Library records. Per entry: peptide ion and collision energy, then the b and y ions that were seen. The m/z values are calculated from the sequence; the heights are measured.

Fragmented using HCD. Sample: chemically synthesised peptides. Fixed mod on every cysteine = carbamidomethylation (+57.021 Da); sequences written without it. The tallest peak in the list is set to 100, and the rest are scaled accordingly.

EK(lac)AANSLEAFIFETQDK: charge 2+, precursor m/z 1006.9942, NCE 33
147.1128 6 y(1)
262.1397 26 y(2)
330.1660 81 b(2)
390.1983 26 y(3)
401.2031 71 b(3)
472.2402 8 b(4)
491.2460 87 y(4)
586.2831 7 b(5)
620.2886 43 y(5)
673.3151 6 b(6)
767.3570 100 y(6)
880.4411 58 y(7)
942.4729 3 y(16)^2
1027.5095 40 y(8)
1098.5466 44 y(9)
1227.5892 51 y(10)
1340.6732 25 y(11)
1427.7053 29 y(12)
1541.7482 24 y(13)
1612.7853 12 y(14)
1683.8224 17 y(15)

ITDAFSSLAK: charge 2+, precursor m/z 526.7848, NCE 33
147.1128 24 y(1)
215.1390 35 b(2)
218.1499 31 y(2)
330.1660 13 b(3)
331.2340 9 y(3)
418.2660 10 y(4)
505.2980 33 y(5)
652.3665 39 y(6)
723.4036 31 y(7)
838.4305 100 y(8)
939.4782 94 y(9)

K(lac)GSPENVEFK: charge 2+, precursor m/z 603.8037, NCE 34
147.1128 30 y(1)
258.1448 70 b(2)
294.1812 45 y(2)
343.1612 8 b(6)^2
345.1768 90 b(3)
423.2238 17 y(3)
431.7189 17 y(7)^2
457.2167 2 b(8)^2
475.2349 4 y(8)^2
522.2922 11 y(4)
571.2722 3 b(5)
636.3351 23 y(5)
685.3151 9 b(6)
765.3777 11 y(6)
784.3835 4 b(7)
862.4305 100 y(7)
913.4261 4 b(8)
949.4625 39 y(8)
1006.4840 61 y(9)

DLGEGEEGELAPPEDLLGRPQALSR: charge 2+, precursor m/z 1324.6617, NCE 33
175.1190 20 y(1)
229.1183 5 b(2)
262.1510 4 y(2)
286.1397 4 b(3)
446.2722 5 y(4)
671.3835 39 y(6)
774.9283 50 y(14)^2
810.4468 25 y(15)^2
866.9888 27 y(16)^2
884.5061 5 y(8)
916.3530 15 b(9)
960.0209 46 y(18)^2
1024.5422 26 y(19)^2
1029.4371 6 b(10)
1100.4742 13 b(11)
1110.6742 52 y(10)
1117.5742 33 y(21)^2
1210.6062 12 y(23)^2
1225.7012 7 y(11)
1267.1483 100 y(24)^2
1548.8492 13 y(14)
1977.9399 5 b(19)

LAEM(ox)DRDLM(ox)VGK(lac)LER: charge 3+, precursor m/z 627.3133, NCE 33
175.1190 100 y(1)
185.1284 45 b(2)
314.1711 9 b(3)
417.2456 12 y(3)
424.1844 18 b(7)^2
617.3617 15 y(4)
674.3832 97 y(5)
710.3666 13 y(11)^2
773.4516 51 y(6)
783.8843 15 y(12)^2
847.3615 18 b(7)
848.4056 36 y(13)^2
853.4104 11 b(14)^2
883.9242 36 y(14)^2
920.4870 14 y(7)
960.4455 8 b(8)

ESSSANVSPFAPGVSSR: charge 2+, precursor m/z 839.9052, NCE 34
175.1190 12 y(1)
217.0819 6 b(2)
262.1510 3 y(2)
349.1830 7 y(3)
602.3256 53 y(6)
673.3628 11 y(7)
675.2944 7 b(7)
820.4312 7 y(8)
917.4839 84 y(9)
1004.5160 100 y(10)
1103.5844 24 y(11)
1217.6273 30 y(12)
1288.6644 5 y(13)